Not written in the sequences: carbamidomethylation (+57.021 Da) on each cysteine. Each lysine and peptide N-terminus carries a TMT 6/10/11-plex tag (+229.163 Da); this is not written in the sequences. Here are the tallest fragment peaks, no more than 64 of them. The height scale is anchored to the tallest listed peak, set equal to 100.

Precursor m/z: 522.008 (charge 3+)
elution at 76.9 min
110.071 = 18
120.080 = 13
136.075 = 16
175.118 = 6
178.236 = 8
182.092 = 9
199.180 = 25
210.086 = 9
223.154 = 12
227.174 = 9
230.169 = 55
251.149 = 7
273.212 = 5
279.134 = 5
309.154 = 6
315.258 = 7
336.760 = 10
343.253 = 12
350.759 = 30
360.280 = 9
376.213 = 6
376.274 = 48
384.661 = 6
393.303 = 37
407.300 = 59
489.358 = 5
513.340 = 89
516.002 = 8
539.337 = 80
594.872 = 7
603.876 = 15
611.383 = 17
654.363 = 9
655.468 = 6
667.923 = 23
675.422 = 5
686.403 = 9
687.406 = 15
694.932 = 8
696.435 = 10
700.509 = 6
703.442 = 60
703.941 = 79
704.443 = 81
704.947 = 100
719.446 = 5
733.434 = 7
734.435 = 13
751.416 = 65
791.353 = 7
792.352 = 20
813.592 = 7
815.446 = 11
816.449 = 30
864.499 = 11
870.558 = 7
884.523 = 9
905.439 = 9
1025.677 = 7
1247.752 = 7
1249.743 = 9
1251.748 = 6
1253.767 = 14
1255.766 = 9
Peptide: LKLPDYK (prob. 99%)
Modified residues: only the fixed ones; Intensity explained: 41%; Backbone bonds with an ion: 6 of 6; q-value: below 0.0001; Protein: NADH dehydrogenase [ubiquinone] 1 beta subcomplex subunit 3 (NDUFB3, A0ABI8A0X7); Protein positions: 57-63; Measured neutral mass: 1563.002 Da
Annotated peaks: [(376.274, "y1+"), (539.337, "y2+"), (654.363, "y3+"), (751.416, "y4+"), (376.213, "y4++"), (864.499, "y5+"), (611.383, "y6++"), (343.253, "b1+"), (700.509, "b2+"), (350.759, "b2++"), (813.592, "b3+"), (407.300, "b3++"), (1025.677, "b5+"), (513.340, "b5++"), (594.872, "b6++"), (315.258, "a1+"), (516.002, "parent-H2O+++"), (136.075, "imm Y"), (230.169, "whole tag")]

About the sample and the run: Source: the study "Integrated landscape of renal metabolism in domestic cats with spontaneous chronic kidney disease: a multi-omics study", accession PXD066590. Taxon: Felis catus. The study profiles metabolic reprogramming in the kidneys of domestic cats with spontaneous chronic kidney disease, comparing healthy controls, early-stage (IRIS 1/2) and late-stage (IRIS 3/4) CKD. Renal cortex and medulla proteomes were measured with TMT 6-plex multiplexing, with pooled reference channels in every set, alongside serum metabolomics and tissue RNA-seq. Recorded for this sample: material: kidney cortex. The proteins were cleaved with trypsin. Which instrument? Orbitrap Fusion Lumos.